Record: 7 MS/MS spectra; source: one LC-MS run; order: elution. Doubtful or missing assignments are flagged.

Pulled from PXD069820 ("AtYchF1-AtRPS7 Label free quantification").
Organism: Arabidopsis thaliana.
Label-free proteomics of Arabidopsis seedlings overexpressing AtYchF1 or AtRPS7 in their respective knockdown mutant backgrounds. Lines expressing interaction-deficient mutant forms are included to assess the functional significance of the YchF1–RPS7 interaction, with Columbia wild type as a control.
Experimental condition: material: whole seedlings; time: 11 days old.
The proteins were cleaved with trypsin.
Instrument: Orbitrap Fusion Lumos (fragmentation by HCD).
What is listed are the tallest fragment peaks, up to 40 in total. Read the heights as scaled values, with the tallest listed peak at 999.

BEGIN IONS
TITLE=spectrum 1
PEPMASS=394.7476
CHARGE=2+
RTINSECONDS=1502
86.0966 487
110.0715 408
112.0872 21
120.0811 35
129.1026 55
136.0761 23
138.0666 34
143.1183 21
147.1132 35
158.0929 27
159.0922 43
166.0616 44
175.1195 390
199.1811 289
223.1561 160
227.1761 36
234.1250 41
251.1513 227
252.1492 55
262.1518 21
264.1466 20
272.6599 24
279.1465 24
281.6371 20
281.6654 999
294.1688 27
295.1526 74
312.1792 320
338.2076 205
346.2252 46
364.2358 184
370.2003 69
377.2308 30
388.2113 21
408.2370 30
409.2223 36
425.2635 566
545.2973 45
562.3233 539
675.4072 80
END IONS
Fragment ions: y1 at 147.1132, y1-H2O at 129.1026, immonium L/I at 86.0966
Rank 1: SGGIITLK (50%)
Observed mass: 787.481 Da

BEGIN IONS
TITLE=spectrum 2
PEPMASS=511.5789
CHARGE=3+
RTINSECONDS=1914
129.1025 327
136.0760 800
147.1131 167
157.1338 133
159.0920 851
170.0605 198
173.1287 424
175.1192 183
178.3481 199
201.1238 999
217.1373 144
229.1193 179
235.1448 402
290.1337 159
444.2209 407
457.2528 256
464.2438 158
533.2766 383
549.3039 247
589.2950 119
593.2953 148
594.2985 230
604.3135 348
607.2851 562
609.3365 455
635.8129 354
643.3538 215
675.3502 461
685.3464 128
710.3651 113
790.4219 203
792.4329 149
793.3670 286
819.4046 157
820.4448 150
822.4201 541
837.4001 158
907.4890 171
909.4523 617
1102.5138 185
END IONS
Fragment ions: y1 at 147.1131, y5 at 609.3365, y9 at 1102.5138, y1-H2O at 129.1025, a2 at 290.1337, immonium Y at 136.0760, immonium W at 159.0920
Rank 1: WMISNYEPHEVK (90%)
Elemental formula: C70H101N17O20S; Observed mass: 1531.715 Da

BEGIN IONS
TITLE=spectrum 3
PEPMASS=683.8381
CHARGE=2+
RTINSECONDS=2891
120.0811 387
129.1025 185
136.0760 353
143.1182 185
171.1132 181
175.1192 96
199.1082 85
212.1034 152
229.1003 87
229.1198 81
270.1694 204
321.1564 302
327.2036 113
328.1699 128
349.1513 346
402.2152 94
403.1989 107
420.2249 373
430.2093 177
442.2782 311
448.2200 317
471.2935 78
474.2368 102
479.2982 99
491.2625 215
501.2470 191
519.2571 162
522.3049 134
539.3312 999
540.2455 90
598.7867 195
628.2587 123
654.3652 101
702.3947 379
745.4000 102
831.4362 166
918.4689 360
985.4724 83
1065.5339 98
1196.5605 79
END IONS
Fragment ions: y5 at 628.2587, y8 at 985.4724, y10 at 1196.5605, y10++ at 598.7867, b2 at 171.1132, y2-H2O at 229.1198, a2 at 143.1182
Rank 1: GIPNMLLHEDEV (90%)
Elemental formula: C59H95N15O20S; Observed mass: 1365.662 Da

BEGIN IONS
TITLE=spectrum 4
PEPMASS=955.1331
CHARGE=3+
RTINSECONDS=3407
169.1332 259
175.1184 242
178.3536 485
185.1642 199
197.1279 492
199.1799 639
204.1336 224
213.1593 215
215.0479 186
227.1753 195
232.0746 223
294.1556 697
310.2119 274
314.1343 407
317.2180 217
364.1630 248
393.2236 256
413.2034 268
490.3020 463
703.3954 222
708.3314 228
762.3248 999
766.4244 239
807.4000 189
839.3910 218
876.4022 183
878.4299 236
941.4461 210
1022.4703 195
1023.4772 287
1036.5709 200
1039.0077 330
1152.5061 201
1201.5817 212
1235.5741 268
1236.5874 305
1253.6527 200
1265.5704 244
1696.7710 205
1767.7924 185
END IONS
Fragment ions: y2 at 204.1336, y3 at 317.2180, y7 at 703.3954, y10 at 1036.5709, b3 at 294.1556, b4 at 393.2236, b7 at 708.3314, b8 at 807.4000, b9 at 878.4299, b19-H2O++ at 1022.4703, b24-NH3++ at 1265.5704
Rank 1: GVHVAEDVAKDYEDGLEYAVAESVIGK (90%)
Elemental formula: C126H195N31O45; Observed mass: 2862.377 Da

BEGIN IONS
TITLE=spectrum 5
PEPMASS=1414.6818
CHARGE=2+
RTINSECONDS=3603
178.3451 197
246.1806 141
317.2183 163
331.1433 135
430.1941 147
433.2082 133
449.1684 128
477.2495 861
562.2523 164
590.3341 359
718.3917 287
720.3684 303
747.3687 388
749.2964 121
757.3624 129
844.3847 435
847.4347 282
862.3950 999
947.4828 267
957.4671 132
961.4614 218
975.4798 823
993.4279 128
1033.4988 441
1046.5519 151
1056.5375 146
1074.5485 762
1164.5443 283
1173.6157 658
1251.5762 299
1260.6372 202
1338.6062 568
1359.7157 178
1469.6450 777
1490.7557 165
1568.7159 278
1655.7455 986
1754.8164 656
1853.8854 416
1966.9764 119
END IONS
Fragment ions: y2 at 246.1806, y3 at 317.2183, y4 at 477.2495, y5 at 590.3341, y6 at 718.3917, y7 at 847.4347, y9 at 1033.4988, y10 at 1164.5443, y11 at 1251.5762, y12 at 1338.6062, y13 at 1469.6450, y14 at 1568.7159, y15 at 1655.7455, y16 at 1754.8164, y17 at 1853.8854, y18 at 1966.9764, b4 at 433.2082, b5 at 562.2523, b7 at 747.3687, b8 at 862.3950, b9 at 975.4798, b10 at 1074.5485, b11 at 1173.6157, b12 at 1260.6372, b13 at 1359.7157, b14 at 1490.7557, b8-H2O at 844.3847, b9-H2O at 957.4671, b10-H2O at 1056.5375, a9 at 947.4828, a10 at 1046.5519, int(C(cam)AV) at 331.1433, int(DEGK) at 430.1941, int(GFDE) at 449.1684
Rank 1: LGFDEGKDIVVSVMSSMGEEQIC(cam)AVK (99%)
Elemental formula: C120H198N30O42S3; Observed mass: 2827.349 Da

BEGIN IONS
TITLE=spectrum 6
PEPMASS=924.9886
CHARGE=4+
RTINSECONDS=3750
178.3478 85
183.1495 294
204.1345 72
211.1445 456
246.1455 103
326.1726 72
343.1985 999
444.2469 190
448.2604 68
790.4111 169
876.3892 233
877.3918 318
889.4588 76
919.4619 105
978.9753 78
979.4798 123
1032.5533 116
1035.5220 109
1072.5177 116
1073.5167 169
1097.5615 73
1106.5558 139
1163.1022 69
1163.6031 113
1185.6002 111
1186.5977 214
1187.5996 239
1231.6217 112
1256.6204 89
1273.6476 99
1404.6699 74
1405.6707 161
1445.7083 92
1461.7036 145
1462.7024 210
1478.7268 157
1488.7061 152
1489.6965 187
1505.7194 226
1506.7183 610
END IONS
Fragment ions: y2 at 204.1345, y4 at 448.2604, y8 at 790.4111, y9 at 919.4619, y10 at 1032.5533, y34+++ at 1185.6002, b19++ at 1035.5220, b21++ at 1106.5558, b22++ at 1163.1022, b21-H2O++ at 1097.5615, b22++ iso1 at 1163.6031
Rank 1: AALPTEIPMVHHVWNSSQAAALVAAVLEGDAVMLGK (90%)
Elemental formula: C165H266N44O48S2; Observed mass: 3695.925 Da

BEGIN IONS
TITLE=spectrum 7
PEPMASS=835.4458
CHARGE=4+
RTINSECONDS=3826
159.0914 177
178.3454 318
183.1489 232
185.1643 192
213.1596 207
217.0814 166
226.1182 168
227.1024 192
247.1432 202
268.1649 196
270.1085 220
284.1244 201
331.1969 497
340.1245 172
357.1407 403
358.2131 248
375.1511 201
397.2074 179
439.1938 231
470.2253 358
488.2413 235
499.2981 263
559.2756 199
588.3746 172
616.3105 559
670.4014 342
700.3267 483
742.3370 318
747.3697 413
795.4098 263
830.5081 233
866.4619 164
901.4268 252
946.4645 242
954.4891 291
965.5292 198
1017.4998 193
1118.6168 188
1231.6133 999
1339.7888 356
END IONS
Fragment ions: y3 at 331.1969, y7 at 747.3697, y11 at 1231.6133, y11++ at 616.3105, y15++ at 795.4098, b2 at 217.0814, b4 at 375.1511, b5 at 488.2413, b6 at 559.2756, b3-H2O at 270.1085, b4-H2O at 357.1407, b5-H2O at 470.2253, int(LV-CO) at 185.1643, int(LV) at 213.1596, int(PQ) at 226.1182, int(PAV) at 268.1649, int(PAVE) at 397.2074
Rank 1: DTASIAPAVEGIDALVILTSAVPQMKPGFDPSK (90%)
Elemental formula: C149H244N36O48S; Observed mass: 3337.754 Da